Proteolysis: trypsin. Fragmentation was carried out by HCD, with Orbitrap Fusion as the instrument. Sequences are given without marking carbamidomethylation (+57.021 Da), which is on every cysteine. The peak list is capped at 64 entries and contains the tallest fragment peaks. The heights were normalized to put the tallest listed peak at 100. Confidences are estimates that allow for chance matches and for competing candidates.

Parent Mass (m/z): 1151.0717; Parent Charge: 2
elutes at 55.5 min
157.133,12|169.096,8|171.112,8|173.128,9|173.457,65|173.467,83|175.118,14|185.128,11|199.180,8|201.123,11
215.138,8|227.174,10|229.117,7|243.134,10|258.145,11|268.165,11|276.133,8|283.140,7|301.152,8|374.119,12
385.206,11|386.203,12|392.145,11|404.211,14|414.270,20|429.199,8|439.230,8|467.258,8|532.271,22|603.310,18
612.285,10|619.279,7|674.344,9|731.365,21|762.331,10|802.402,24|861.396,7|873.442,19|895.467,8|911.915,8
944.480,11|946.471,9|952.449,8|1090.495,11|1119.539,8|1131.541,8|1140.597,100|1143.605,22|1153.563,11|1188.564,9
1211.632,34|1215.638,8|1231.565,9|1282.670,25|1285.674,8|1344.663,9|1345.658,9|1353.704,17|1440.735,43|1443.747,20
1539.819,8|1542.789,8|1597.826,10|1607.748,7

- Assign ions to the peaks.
  157.133,a2
169.096,int. AP
171.112,int. VA
185.128,b2
215.138,int. IE-CO
243.134,int. IE
258.145,y2-H2O
268.165,int. APV
301.152,int. SAAA
374.119,int. EDE
386.203,y4-H2O
392.145,int. DEF
404.211,y4
429.199,b4
467.258,int. PVAAAG
532.271,y6
603.310,y7
674.344,y8
731.365,y9
762.331,b7
802.402,y10
861.396,b8
873.442,y11
944.480,y12
1090.495,b11
1140.597,y14
1211.632,y15
1282.670,y16
1353.704,y17
1440.735,y18
1539.819,y19

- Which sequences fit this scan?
  1. AIEDEFGVSAAAPVAAAGAAGAGAEK 99%

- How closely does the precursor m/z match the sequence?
  From the calculated m/z, 1151.0715, an error of +0.2 ppm follows.

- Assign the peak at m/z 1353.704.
  m/z 1353.704 is y17: the last 17 residues (AAAPVAAAGAAGAGAEK), charge 1+.

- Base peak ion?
  m/z 1140.597 represents y14, namely the last 14 residues (PVAAAGAAGAGAEK), charge 1+.

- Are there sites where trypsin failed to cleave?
  It has none.